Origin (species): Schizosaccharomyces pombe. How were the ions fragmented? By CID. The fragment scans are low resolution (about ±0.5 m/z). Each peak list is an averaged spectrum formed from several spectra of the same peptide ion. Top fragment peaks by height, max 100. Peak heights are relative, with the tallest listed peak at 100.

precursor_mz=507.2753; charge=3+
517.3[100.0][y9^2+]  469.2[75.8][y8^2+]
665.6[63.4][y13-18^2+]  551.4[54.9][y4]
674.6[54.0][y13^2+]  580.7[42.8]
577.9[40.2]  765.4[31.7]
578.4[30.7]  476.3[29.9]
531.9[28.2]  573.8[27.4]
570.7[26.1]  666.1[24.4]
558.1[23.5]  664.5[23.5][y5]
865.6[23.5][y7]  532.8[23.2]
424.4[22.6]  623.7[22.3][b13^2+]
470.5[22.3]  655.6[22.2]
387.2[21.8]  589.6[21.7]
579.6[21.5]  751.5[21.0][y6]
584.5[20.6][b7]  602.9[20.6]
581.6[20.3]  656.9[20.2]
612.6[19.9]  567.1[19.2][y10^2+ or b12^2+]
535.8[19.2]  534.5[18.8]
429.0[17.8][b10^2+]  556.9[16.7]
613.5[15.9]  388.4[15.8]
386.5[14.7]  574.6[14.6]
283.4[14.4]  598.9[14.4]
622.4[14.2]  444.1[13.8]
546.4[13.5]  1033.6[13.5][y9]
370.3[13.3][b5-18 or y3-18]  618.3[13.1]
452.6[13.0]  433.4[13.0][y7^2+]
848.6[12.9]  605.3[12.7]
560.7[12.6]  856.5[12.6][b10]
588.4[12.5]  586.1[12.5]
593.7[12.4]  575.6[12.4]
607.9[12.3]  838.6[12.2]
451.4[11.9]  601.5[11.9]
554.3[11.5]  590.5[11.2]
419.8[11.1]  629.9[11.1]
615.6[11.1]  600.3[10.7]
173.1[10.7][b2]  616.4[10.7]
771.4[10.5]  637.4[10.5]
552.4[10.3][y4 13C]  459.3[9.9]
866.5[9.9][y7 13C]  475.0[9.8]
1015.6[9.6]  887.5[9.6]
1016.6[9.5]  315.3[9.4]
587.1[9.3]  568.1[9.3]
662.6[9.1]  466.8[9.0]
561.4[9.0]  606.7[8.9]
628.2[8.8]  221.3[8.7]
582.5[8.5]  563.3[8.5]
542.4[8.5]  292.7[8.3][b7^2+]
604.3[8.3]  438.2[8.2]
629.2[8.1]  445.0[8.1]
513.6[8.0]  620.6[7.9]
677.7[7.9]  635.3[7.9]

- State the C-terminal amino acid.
  Lysine [K].

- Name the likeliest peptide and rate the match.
  TAGSAVPANSLYLQK, near certain, 99%

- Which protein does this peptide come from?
  Probable mannose-1-phosphate guanyltransferase (SPBC13G1.02, O60064), residues 254 to 268.

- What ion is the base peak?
  m/z 517.3 is assigned as y9^2+, that is, the last 9 residues (PANSLYLQK), charge 2+.

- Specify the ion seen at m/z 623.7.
  That's b13^2+ at m/z 623.7, in other words the first 13 residues (TAGSAVPANSLYL), charge 2+.